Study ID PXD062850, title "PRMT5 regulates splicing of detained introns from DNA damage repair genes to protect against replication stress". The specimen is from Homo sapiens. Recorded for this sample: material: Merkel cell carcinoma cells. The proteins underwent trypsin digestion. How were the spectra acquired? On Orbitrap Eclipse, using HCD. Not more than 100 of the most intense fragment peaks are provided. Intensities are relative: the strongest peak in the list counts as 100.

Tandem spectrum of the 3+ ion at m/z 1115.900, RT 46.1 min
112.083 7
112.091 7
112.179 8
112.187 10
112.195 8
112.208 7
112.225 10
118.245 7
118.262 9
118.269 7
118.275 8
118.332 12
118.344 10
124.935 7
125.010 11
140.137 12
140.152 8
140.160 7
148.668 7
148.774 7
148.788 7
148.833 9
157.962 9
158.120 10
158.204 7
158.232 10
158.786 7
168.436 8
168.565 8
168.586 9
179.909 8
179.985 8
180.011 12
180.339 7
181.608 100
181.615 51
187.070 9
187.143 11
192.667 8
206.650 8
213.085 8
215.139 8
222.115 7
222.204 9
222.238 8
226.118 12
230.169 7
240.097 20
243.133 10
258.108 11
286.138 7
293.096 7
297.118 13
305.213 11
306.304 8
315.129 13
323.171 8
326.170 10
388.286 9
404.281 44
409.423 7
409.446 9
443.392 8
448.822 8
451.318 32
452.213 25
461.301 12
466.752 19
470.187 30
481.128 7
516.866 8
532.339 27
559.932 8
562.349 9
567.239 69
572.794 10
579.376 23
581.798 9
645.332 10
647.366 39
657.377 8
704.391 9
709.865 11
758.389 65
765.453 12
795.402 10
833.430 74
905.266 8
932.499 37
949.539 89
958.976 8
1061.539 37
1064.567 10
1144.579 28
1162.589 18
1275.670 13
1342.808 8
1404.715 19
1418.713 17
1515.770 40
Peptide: [TMTpro]-VGANGEVETLEQGELPPQEDPSWQK[TMTpro]
Match probability: 0.90
Modifications: a TMTpro tag on the N-terminus and a TMTpro tag on K25; Elemental formula: C134[13C]14H231N33[15N]4O50; Cleavages seen: 10 of 24; Taxon: Homo sapiens
Ions assigned:
| m/z | ion |
|---|---|
| 949.539 | y5 |
| 567.239 | PPQED internal |
| 758.389 | y10^2 |
| 404.281 | b1 |
| 1515.770 | y10 |
| 451.318 | y1 |
| 470.187 | PQED internal |
| 1144.579 | b9-17 |
| 532.339 | b3 |
| 452.213 | PPQE internal |
| 579.376 | y2 |
| 1418.713 | y9 |
| 297.118 | EQG-18 internal |
| 315.129 | EQG internal |
| 765.453 | y3 |
| 461.301 | b2 |
| 709.865 | y9^2 |
| 305.213 | tag ion |
| 1064.567 | y6 |
| 562.349 | y2-17 |
| 323.171 | PPQ internal |
| 286.138 | GEV internal |